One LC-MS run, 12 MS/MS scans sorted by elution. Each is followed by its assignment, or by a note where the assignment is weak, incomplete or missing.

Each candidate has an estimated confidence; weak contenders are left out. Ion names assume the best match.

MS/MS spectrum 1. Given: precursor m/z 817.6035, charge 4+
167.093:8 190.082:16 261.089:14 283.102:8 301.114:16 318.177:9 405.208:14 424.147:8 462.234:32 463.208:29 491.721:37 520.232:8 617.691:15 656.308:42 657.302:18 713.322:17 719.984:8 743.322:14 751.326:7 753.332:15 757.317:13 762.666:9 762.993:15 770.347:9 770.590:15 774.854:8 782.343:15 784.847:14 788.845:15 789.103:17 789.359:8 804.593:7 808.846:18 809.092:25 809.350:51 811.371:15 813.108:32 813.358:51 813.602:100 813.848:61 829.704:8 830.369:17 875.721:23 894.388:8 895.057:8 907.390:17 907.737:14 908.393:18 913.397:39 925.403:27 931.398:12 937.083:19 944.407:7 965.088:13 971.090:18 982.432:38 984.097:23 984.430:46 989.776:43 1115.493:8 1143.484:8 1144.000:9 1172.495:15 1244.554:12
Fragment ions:
| m/z | ion |
|---|---|
| 283.102 | b_3-H2O |
| 301.114 | b_3 |
| 318.177 | y_4 |
| 405.208 | y_5 |
| 462.234 | y_6 |
| 463.208 | y_11++ |
| 491.721 | y_12++ |
| 656.308 | y_8 |
| 713.322 | y_18++ |
| 719.984 | b_26+++ |
| 753.332 | y_9-H2O |
| 762.666 | b_27+++ |
| 788.845 | y_38++++ |
| 789.103 | y_38++++ isotope |
| 789.359 | y_38++++ 2nd isotope |
| 813.108 | parent-H2O++++ |
| 813.358 | parent-NH3++++ |
| 813.602 | parent-NH3++++ isotope |
| 813.848 | parent-NH3++++ 2nd isotope |
| 829.704 | y_30+++ |
| 894.388 | y_32+++ |
| 907.390 | y_11-H2O |
| 908.393 | y_11-NH3 |
| 913.397 | y_33+++ |
| 925.403 | y_11 |
| 937.083 | y_34+++ |
| 944.407 | y_23++ |
| 982.432 | y_12 |
| 984.097 | b_35+++ |
| 984.430 | b_35+++ isotope |
| 989.776 | y_36+++ |
| 1143.484 | b_27++ |
Best hit: DGQGTAGGHGSGGGQRPGGGH[+57.0215]GSGGGQGPGDGHGSGGGK
Match probability: 0.25
Also possible: DGQGTAGGHGSGGGQRPGGGHGSGGGQGPGDGH[+57.0215]GSGGGK, 0.05
Measured neutral mass: 3266.385 Da

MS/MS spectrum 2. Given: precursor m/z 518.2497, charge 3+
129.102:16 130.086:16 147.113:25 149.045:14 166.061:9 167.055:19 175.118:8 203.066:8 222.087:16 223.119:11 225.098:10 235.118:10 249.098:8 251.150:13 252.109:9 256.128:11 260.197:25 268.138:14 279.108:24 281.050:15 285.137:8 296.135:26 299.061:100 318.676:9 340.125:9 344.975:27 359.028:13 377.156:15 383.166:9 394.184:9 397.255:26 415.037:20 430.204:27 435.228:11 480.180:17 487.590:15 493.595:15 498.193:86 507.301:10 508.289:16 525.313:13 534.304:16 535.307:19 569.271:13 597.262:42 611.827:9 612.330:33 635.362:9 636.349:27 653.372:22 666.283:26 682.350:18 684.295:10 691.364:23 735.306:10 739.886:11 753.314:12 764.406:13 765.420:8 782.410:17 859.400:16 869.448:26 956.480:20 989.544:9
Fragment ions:
| m/z | ion |
|---|---|
| 129.102 | y_1-H2O |
| 130.086 | y_1-NH3 |
| 147.113 | y_1 |
| 203.066 | SD internal |
| 225.098 | HS internal |
| 251.150 | HL internal |
| 260.197 | y_2 |
| 268.138 | a_2 |
| 296.135 | b_2 |
| 318.676 | y_5-NH3++ |
| 340.125 | HSD internal |
| 383.166 | b_3 |
| 394.184 | QQH internal |
| 397.255 | y_3 |
| 435.228 | y_7++ |
| 480.180 | b_4-H2O |
| 498.193 | b_4 |
| 507.301 | y_4-H2O |
| 508.289 | y_4-NH3 |
| 525.313 | y_4 |
| 569.271 | a_5 |
| 597.262 | b_5 |
| 636.349 | y_5-NH3 |
| 653.372 | y_5 |
| 666.283 | b_6-H2O |
| 684.295 | b_6 |
| 753.314 | b_7-H2O |
| 764.406 | y_6-H2O |
| 782.410 | y_6 |
| 869.448 | y_7 |
| 956.480 | y_8 |
Best hit: [+57.0215]-THSDVSSEQQHLK
Match probability: 0.70
Also possible: TH[+57.0215]SDVSSEQQHLK, 0.05
Measured neutral mass: 1551.727 Da

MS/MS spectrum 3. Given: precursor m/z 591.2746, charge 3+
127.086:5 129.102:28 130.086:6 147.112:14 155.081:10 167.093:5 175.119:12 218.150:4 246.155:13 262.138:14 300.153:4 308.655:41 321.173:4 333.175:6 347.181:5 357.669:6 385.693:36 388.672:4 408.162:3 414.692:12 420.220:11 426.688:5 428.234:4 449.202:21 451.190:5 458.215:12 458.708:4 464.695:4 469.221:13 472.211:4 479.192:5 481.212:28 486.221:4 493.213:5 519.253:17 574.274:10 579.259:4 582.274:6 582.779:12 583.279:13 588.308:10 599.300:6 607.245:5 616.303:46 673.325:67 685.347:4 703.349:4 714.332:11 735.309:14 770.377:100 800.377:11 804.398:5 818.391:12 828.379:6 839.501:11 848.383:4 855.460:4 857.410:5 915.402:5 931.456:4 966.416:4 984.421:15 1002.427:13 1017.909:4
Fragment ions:
| m/z | ion |
|---|---|
| 127.086 | PG-CO internal |
| 155.081 | PG internal |
| 175.119 | y_1 |
| 246.155 | y_2 |
| 300.153 | b_5++ |
| 308.655 | y_6++ |
| 357.669 | b_6++ |
| 385.693 | y_8++ |
| 414.692 | b_7++ |
| 449.202 | b_8-H2O++ |
| 486.221 | b_4 |
| 493.213 | b_9-NH3++ |
| 519.253 | y_5 |
| 599.300 | b_5 |
| 616.303 | y_6 |
| 673.325 | y_7 |
| 714.332 | b_6 |
| 770.377 | y_8 |
| 800.377 | a_7 |
| 828.379 | b_7 |
| 857.410 | y_9 |
| 915.402 | b_8 |
| 984.421 | b_9-H2O |
| 1002.427 | b_9 |
Best hit: [+57.0215]-GPHHLDNSSPGPGSEAR
Match probability: 0.30
Also possible: GPH[+57.0215]HLDNSSPGPGSEAR, 0.25; GPHH[+57.0215]LDNSSPGPGSEAR, 0.20
Measured neutral mass: 1770.802 Da

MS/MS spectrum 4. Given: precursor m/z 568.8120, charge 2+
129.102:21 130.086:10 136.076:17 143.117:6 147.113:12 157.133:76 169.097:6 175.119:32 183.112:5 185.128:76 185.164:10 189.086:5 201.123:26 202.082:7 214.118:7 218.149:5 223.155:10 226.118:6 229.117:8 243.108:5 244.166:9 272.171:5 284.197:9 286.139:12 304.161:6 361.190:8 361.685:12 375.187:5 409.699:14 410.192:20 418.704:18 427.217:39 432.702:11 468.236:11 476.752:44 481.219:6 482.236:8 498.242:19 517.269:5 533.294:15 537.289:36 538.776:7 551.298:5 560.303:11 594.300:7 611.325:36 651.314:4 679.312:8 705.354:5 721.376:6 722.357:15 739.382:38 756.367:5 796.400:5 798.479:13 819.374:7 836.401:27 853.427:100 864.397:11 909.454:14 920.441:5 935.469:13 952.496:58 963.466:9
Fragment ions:
| m/z | ion |
|---|---|
| 157.133 | a_2 |
| 175.119 | y_1 |
| 185.128 | b_2 |
| 214.118 | VN internal |
| 243.108 | NQ internal |
| 284.197 | b_3 |
| 304.161 | y_2 |
| 361.190 | y_5-H2O++ |
| 361.685 | y_5-NH3++ |
| 418.704 | y_6-NH3++ |
| 427.217 | y_6++ |
| 468.236 | y_7-NH3++ |
| 476.752 | y_7++ |
| 481.219 | y_3-NH3 |
| 498.242 | y_3 |
| 533.294 | y_8++ |
| 560.303 | parent-NH3++ |
| 594.300 | y_4-NH3 |
| 611.325 | y_4 |
| 721.376 | y_5-H2O |
| 722.357 | y_5-NH3 |
| 739.382 | y_5 |
| 836.401 | y_6-NH3 |
| 853.427 | y_6 |
| 935.469 | y_7-NH3 |
| 952.496 | y_7 |
Best hit: ALVNQLH[+57.0215]ER
Match probability: 0.75
Measured neutral mass: 1135.609 Da

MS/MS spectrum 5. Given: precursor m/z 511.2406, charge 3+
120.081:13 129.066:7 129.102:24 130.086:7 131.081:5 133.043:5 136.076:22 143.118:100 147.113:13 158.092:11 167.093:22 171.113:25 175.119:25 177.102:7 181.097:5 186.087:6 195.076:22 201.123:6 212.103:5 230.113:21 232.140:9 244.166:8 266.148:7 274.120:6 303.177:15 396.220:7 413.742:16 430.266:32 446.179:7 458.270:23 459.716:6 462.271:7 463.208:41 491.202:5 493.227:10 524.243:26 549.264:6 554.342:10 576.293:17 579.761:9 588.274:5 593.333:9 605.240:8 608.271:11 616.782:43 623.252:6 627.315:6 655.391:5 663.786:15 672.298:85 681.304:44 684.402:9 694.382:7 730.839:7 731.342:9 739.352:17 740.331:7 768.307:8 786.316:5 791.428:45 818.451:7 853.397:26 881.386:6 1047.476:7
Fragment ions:
| m/z | ion |
|---|---|
| 129.066 | AG internal |
| 133.043 | imm C(cam) |
| 136.076 | imm Y |
| 143.118 | a_2 |
| 158.092 | y_1-NH3 |
| 171.113 | b_2 |
| 175.119 | y_1 |
| 186.087 | GQ internal |
| 232.140 | y_2 |
| 274.120 | LC[+57.0215] internal |
| 303.177 | y_3 |
| 446.179 | y_4-NH3 |
| 463.208 | y_4 |
| 524.243 | y_8++ |
| 576.293 | y_5 |
| 579.761 | y_9-NH3++ |
| 588.274 | y_9++ |
| 608.271 | y_10-NH3++ |
| 616.782 | y_10++ |
| 672.298 | y_11-H2O++ |
| 681.304 | y_11++ |
| 730.839 | y_12++ |
| 731.342 | y_12++ isotope |
| 739.352 | y_6 |
| 853.397 | y_7 |
| 1047.476 | y_8 |
Best hit: AVEGQH[+57.0215]NYLC[+57.0215]AGR
Match probability: 0.90
Modifications: carbamidomethylation on H6 and carbamidomethylation on C10
Theoretical neutral mass: 1530.6998 Da
Measured neutral mass: 1530.700 Da

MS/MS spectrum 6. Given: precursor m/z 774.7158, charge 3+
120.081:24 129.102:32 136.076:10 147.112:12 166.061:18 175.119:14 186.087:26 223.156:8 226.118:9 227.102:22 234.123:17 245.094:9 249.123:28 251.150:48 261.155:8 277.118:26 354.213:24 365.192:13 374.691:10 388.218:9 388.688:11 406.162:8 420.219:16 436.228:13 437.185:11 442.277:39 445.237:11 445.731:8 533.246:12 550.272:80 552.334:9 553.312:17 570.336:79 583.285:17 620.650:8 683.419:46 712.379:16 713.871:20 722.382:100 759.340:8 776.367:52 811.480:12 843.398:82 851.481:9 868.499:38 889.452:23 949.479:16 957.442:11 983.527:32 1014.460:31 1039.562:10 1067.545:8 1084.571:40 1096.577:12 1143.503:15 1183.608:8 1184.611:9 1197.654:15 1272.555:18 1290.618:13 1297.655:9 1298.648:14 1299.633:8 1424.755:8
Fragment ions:
| m/z | ion |
|---|---|
| 129.102 | y_1-H2O |
| 147.112 | y_1 |
| 261.155 | y_2 |
| 713.871 | b_14++ |
| 1067.545 | b_11-NH3 |
| 1084.571 | b_11 |
| 1197.654 | b_12 |
Best hit: KSSPGTQDLLGIQTGM[+15.9949]MAPENK via the M+3 peak
Match probability: 0.15
Also possible: KSSPGTQDLLGIQTGMM[+15.9949]APENK via the M+3 peak, 0.15
Measured neutral mass: 2321.126 Da (M+3 peak)

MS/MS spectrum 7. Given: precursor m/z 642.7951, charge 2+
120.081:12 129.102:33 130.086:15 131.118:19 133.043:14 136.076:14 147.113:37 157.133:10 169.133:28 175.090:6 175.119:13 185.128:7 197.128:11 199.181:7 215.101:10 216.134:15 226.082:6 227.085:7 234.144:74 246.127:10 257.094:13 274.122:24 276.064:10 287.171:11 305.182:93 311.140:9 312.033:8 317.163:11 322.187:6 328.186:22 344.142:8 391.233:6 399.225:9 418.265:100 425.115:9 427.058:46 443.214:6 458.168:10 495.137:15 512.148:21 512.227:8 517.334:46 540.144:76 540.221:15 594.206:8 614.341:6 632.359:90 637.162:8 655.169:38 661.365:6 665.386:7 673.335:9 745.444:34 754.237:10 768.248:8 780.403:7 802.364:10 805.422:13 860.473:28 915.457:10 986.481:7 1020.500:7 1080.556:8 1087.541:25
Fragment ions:
| m/z | ion |
|---|---|
| 129.102 | y_1-H2O |
| 130.086 | y_1-NH3 |
| 133.043 | imm C(cam) |
| 147.113 | y_1 |
| 157.133 | LA-CO internal |
| 185.128 | LA internal |
| 215.101 | DV internal |
| 216.134 | y_2-H2O |
| 234.144 | y_2 |
| 276.064 | C[+57.0215]D internal |
| 287.171 | y_3-H2O |
| 305.182 | y_3 |
| 312.033 | C[+47.9847]C[+57.0215] internal |
| 328.186 | LDV internal |
| 344.142 | DLD internal |
| 399.225 | DVLA internal |
| 418.265 | y_4 |
| 425.115 | b_3 |
| 427.058 | C[+47.9847]C[+57.0215]D internal |
| 443.214 | DLDV internal |
| 512.148 | a_4 |
| 517.334 | y_5 |
| 540.144 | b_4 |
| 632.359 | y_6 |
| 745.444 | y_7 |
| 768.248 | b_6 |
| 860.473 | y_8 |
| 1020.500 | y_9 |
Best hit: IC[+47.9847]C[+57.0215]DLDVLASK
Match probability: 0.90
Modifications: trioxidation on C2 and carbamidomethylation on C3
Theoretical neutral mass: 1283.5737 Da
From protein: Propionyl-CoA carboxylase beta chain, mitochondrial (PCCB, P05166)
Measured neutral mass: 1283.576 Da

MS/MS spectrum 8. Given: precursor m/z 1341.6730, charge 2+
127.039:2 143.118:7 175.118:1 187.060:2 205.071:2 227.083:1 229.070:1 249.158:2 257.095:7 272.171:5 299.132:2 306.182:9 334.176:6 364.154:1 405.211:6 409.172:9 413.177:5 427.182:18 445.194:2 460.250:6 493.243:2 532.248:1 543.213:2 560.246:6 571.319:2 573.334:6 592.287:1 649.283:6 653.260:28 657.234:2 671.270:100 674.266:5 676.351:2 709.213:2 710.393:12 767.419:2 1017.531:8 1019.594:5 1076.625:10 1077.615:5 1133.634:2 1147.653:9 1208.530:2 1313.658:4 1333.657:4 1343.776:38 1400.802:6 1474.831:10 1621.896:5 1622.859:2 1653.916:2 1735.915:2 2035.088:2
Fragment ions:
| m/z | ion |
|---|---|
| 143.118 | a_1 |
| 175.118 | y_1 |
| 272.171 | y_2 |
| 299.132 | PSN internal |
| 306.182 | a_2 |
| 334.176 | b_2 |
| 405.211 | b_3 |
| 413.177 | PSNN internal |
| 460.250 | y_4 |
| 560.246 | PSNNF internal |
| 573.334 | y_5 |
| 649.283 | b_5 |
| 710.393 | y_6 |
| 1017.531 | y_19++ |
| 1019.594 | y_9 |
| 1076.625 | y_10 |
| 1147.653 | y_11 |
| 1208.530 | b_10 |
| 1343.776 | y_13 |
| 1474.831 | y_14 |
| 1621.896 | y_15 |
| 1735.915 | y_16 |
Best hit: [+57.0215]-IYAEDPSNNFMPVAGPLVHLSTPR
Match probability: 0.70
Measured neutral mass: 2681.331 Da

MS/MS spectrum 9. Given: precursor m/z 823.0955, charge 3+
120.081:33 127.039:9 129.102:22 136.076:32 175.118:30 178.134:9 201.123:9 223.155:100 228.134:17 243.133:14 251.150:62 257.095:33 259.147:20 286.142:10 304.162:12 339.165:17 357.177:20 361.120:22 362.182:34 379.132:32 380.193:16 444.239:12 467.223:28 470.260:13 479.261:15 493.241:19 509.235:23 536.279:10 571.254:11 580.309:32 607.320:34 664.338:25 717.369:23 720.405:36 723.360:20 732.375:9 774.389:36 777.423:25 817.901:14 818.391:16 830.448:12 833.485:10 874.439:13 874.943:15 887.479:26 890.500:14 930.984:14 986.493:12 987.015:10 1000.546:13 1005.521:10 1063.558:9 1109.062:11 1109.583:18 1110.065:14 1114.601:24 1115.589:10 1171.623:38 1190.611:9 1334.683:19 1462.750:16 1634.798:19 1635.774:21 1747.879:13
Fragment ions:
| m/z | ion |
|---|---|
| 136.076 | imm Y |
| 175.118 | y_1 |
| 223.155 | a_2 |
| 228.134 | VQ internal |
| 243.133 | IE internal |
| 251.150 | b_2 |
| 286.142 | LGD internal |
| 304.162 | y_2 |
| 339.165 | EVQ-H2O internal |
| 357.177 | EVQ internal |
| 362.182 | b_3-H2O |
| 380.193 | b_3 |
| 444.239 | y_6++ |
| 467.223 | y_3 |
| 470.260 | IEVQ internal |
| 479.261 | b_4 |
| 580.309 | y_4 |
| 607.320 | b_5 |
| 720.405 | b_6 |
| 723.360 | y_11-NH3++ |
| 774.389 | y_5 |
| 817.901 | y_13++ |
| 833.485 | b_7 |
| 874.439 | y_14++ |
| 874.943 | y_14++ isotope |
| 887.479 | y_6 |
| 890.500 | b_8 |
| 930.984 | y_15++ |
| 986.493 | y_16-NH3++ |
| 1000.546 | y_7 |
| 1109.062 | y_18++ |
| 1114.601 | y_8 |
| 1115.589 | b_10-H2O |
| 1171.623 | y_9 |
| 1334.683 | y_10 |
| 1462.750 | y_11 |
| 1634.798 | y_13 |
| 1747.879 | y_14 |
Best hit: HIEVQILGDQYGNILH[+57.0215]LYER
Match probability: 0.75
Measured neutral mass: 2466.265 Da

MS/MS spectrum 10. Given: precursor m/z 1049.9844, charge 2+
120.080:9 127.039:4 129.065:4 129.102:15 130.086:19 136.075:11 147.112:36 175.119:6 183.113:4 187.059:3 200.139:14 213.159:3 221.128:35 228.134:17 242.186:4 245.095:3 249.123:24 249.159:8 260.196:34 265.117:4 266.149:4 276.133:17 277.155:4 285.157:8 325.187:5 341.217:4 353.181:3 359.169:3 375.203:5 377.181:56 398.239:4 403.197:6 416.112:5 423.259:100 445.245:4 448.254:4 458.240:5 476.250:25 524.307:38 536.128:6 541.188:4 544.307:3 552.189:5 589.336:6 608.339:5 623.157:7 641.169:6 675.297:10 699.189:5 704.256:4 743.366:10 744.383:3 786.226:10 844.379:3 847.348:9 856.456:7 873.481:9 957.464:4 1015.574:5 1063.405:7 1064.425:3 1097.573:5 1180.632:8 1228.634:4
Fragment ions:
| m/z | ion |
|---|---|
| 120.080 | imm F |
| 129.102 | y_1-H2O |
| 130.086 | y_1-NH3 |
| 136.075 | imm Y |
| 147.112 | y_1 |
| 200.139 | QV-CO internal |
| 213.159 | VL internal |
| 221.128 | a_2 |
| 228.134 | QV internal |
| 242.186 | y_2-H2O |
| 249.123 | b_2 |
| 249.159 | LY-CO internal |
| 260.196 | y_2 |
| 265.117 | TY internal |
| 276.133 | FQ internal |
| 277.155 | LY internal |
| 285.157 | LGN internal |
| 341.217 | QVL internal |
| 359.169 | b_3-H2O |
| 375.203 | FQV internal |
| 377.181 | b_3 |
| 398.239 | QVLG internal |
| 416.112 | C[+47.9847]TY internal |
| 423.259 | y_3 |
| 448.254 | a_4 |
| 458.240 | b_4-H2O |
| 476.250 | b_4 |
| 524.307 | y_4 |
| 589.336 | b_5 |
| 675.297 | y_5 |
| 743.366 | b_7-NH3 |
| 847.348 | y_7 |
| 856.456 | b_8-NH3 |
| 873.481 | b_8 |
Best hit: TFQVLGNLYSEGDC[+47.9847]TYLK
Match probability: 0.90
Modifications: trioxidation on C14
Theoretical neutral mass: 2097.9565 Da
From protein: Methylcrotonoyl-CoA carboxylase subunit alpha, mitochondrial (MCCC1, Q96RQ3)
Measured neutral mass: 2097.954 Da

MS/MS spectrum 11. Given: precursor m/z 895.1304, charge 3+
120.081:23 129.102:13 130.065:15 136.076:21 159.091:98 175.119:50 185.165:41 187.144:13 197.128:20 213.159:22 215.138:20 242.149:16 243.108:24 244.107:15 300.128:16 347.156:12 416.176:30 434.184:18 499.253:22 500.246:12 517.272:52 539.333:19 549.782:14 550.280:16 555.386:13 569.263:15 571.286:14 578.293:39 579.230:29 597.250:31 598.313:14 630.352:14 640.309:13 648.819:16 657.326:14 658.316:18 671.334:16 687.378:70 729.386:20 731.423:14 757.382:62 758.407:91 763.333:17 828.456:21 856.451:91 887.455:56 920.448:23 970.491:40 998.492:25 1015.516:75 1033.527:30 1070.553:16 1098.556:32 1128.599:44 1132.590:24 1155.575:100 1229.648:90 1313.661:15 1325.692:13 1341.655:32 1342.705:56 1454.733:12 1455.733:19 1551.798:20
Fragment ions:
| m/z | ion |
|---|---|
| 159.091 | imm W |
| 175.119 | y_1 |
| 187.144 | IT-CO internal |
| 197.128 | IT-H2O internal |
| 215.138 | IT internal |
| 242.149 | LQ internal |
| 243.108 | NQ internal |
| 244.107 | GW internal |
| 300.128 | NQG internal |
| 500.246 | y_4-NH3 |
| 517.272 | y_4 |
| 549.782 | b_9++ |
| 550.280 | b_9++ isotope |
| 571.286 | b_4 |
| 578.293 | b_10++ |
| 630.352 | y_5 |
| 640.309 | b_5-H2O |
| 658.316 | b_5 |
| 671.334 | b_11++ |
| 687.378 | y_6 |
| 729.386 | a_6 |
| 757.382 | b_6 |
| 758.407 | y_7 |
| 828.456 | a_7 |
| 856.451 | b_7 |
| 887.455 | y_8 |
| 970.491 | b_8 |
| 998.492 | y_9-NH3 |
| 1015.516 | y_9 |
| 1070.553 | a_9 |
| 1098.556 | b_9 |
| 1128.599 | y_10 |
| 1155.575 | b_10 |
| 1229.648 | y_11 |
| 1313.661 | a_11 |
| 1325.692 | y_12-NH3 |
| 1341.655 | b_11 |
| 1454.733 | b_12 |
| 1455.733 | b_12 isotope |
Best hit: [+57.0215]-RVEESVVNQGWITLQEAGINLDR
Match probability: 0.55
Also possible: RVEE[+57.0215]SVVNQGWITLQEAGINLDR, 0.05; RVE[+57.0215]ESVVNQGWITLQEAGINLDR, 0.05
Measured neutral mass: 2682.369 Da

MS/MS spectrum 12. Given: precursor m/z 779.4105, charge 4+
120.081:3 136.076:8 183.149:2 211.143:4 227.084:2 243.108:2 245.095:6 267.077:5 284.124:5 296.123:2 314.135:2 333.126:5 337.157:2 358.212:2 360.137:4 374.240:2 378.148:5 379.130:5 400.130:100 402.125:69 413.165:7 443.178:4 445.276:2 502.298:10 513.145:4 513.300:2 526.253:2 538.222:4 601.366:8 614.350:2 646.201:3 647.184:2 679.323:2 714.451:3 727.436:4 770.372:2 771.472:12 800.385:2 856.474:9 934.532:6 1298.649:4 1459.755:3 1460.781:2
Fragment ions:
| m/z | ion |
|---|---|
| 120.081 | imm F |
| 136.076 | imm Y |
| 243.108 | GAN internal |
| 284.124 | PAD internal |
| 296.123 | EPS-H2O internal |
| 314.135 | EPS internal |
| 358.212 | PLF internal |
| 374.240 | y_3 |
| 413.165 | PADE internal |
| 443.178 | EPSE internal |
| 445.276 | y_4 |
| 502.298 | y_5 |
| 513.300 | b_4 |
| 526.253 | PADEL internal |
| 601.366 | y_6 |
| 614.350 | b_5 |
| 714.451 | y_7 |
| 727.436 | b_6 |
| 771.472 | y_8 |
| 856.474 | b_7 |
| 934.532 | y_9 |
| 1298.649 | b_11 |
Best hit: [+57.0215]-KLDVTIEPSEEPLFPADELYGIVGANLK
Match probability: 0.35
Measured neutral mass: 3113.613 Da

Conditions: Sample: Homo sapiens. Recorded for this sample: strain: Flp-In 293 T-REx; material: cells; genotype: BirA*-GR3KR SUMOylation-deficient glucocorticoid receptor (K277,293,703R), tetracycline-inducible; treatment: vehicle (ethanol); time: 6 h; extract: Strep-Tactin biotin pull-down. Digestion was done with trypsin. Instrument: LTQ Orbitrap Elite; fragmentation: HCD.